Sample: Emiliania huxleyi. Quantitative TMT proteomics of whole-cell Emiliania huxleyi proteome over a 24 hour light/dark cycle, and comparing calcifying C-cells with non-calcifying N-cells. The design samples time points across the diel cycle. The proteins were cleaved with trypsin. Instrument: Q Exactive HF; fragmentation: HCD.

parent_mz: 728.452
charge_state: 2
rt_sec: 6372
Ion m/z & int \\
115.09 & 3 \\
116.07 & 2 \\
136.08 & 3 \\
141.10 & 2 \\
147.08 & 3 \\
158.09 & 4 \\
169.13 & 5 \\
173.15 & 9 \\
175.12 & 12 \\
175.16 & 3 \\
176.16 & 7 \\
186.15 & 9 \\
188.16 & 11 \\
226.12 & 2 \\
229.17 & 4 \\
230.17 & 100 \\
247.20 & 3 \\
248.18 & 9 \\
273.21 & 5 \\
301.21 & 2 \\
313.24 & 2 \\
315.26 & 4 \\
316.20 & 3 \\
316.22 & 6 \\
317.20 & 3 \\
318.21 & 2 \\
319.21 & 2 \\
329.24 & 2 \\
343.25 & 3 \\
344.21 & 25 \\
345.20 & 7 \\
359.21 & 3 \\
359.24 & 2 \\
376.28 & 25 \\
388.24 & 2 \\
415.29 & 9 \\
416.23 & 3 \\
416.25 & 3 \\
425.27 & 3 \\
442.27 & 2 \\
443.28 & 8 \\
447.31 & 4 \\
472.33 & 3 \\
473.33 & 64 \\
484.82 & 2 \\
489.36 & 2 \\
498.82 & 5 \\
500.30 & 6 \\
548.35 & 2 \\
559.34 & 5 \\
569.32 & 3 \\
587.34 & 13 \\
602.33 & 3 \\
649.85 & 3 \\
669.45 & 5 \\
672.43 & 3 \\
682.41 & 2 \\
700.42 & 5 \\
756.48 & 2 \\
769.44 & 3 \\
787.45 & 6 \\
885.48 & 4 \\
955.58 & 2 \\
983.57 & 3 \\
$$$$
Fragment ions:
230.17: intact tag
473.33: y2
376.28: y1
344.21: b1
587.34: b4
415.29: a2
443.28: b2
787.45: b6
316.22: a1
500.30: b3
700.42: b5
559.34: a4
669.45: y4
983.57: b8
672.43: a5
769.44: b6-H2O
569.32: b4-H2O
955.58: a8
682.41: b5-H2O
756.48: y5
Matches: {"(+229.16)-NVGSLSPVPK(+229.16)": "confident, 99%"}
Intensity explained: 63%
Bond coverage: 8 of 9